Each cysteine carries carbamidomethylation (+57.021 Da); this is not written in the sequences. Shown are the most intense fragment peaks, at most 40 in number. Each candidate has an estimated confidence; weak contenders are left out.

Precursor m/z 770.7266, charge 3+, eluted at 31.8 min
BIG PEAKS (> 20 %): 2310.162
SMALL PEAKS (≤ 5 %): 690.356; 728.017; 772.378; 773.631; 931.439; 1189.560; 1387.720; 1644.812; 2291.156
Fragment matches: 2310.162 -> prec, 1387.720 -> b13, 1644.812 -> b15, 1189.560 -> y9
Candidates:
1) LQGAHLTSILSHEEQMFVNR (low, 60%)
Measured neutral mass: 2309.158 Da

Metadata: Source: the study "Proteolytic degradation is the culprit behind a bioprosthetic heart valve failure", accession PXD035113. The sample analysed here came from Homo sapiens. Cleaved with trypsin. The spectra were recorded on maXis.